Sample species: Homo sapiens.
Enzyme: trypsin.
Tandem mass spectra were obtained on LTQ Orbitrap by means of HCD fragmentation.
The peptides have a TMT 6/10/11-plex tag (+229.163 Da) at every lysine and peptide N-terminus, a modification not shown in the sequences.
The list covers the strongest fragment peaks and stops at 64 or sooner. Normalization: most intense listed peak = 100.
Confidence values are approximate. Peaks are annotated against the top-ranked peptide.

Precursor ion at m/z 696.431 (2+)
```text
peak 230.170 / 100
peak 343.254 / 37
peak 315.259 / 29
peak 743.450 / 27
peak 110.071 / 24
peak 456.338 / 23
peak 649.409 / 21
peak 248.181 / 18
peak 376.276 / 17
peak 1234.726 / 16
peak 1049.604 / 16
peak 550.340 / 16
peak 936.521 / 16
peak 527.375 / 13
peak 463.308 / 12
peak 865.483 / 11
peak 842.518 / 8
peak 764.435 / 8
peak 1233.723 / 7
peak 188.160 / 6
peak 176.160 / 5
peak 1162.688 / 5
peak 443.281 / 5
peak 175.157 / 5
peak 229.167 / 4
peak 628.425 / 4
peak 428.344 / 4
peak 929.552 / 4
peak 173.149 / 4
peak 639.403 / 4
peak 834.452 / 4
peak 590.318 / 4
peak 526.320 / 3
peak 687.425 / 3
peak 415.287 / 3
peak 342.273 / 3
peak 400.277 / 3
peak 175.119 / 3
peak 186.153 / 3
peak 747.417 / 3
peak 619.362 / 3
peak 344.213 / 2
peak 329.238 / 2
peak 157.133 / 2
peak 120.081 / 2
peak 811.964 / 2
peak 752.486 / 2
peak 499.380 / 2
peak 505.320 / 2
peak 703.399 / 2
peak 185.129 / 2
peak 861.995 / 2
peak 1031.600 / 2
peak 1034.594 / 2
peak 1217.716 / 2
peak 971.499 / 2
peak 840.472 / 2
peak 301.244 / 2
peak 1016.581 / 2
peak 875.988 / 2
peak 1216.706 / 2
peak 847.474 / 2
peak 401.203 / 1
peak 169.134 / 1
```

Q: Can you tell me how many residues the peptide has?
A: A total of 9 residues.

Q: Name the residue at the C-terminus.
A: Lysine (K)

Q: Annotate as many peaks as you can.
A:
- 157.133: internal LA-CO
- 185.129: internal LA
- 230.170: cleaved tag
- 315.259: a1
- 343.254: b1
- 376.276: y1
- 401.203: internal LATD
- 428.344: a2
- 456.338: b2
- 463.308: y2
- 499.380: a3
- 527.375: b3
- 550.340: y3
- 628.425: b4
- 649.409: y4
- 687.425: precursor-H2O²⁺
- 743.450: b5
- 764.435: y5
- 842.518: b6
- 847.474: y6-H2O
- 865.483: y6
- 929.552: b7
- 936.521: y7
- 1016.581: b8
- 1031.600: y8-H2O
- 1049.604: y8

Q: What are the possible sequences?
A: ILATDVSSK
Confidence: very high, 99%

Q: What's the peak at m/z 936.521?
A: At m/z 936.521: y7, corresponding to the last 7 residues (ATDVSSK), charge 1+.

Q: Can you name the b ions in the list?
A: b1, b2, b3, b4, b5, b6, b7 and b8.

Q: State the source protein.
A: Centromere protein C (CENPC, Q03188), residues 120 to 128.